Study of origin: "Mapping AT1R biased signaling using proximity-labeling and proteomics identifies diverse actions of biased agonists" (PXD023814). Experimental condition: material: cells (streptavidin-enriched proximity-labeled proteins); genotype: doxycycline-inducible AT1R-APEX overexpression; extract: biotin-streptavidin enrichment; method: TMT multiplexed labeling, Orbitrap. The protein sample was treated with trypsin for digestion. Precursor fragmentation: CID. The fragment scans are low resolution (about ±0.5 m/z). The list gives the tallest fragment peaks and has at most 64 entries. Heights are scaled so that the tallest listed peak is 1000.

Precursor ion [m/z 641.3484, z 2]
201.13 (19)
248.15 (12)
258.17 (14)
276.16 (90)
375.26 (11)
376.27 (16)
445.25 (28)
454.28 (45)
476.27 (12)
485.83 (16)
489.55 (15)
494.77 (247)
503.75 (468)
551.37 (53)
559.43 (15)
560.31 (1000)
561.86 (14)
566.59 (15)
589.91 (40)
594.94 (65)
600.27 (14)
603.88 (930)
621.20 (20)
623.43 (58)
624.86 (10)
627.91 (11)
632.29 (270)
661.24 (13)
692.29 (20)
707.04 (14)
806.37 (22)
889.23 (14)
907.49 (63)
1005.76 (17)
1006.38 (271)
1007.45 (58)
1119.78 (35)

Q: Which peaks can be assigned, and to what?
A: 276.16 y3 +LSG; 907.49 b6; 1006.38 b7 +V; 1119.78 b8 +L; 632.29 p-H2O++; 1007.45 b7 13C

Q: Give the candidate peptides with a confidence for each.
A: (tmt)-DLYANTVLSG
How sure: 0.99

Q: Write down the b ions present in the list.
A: b6, b7 and b8.

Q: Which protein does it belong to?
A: Actin, cytoplasmic 2 (ACTG1, P63261), residues 292 to 301 (other genes whose proteins hold it: 2).

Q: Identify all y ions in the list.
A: y3.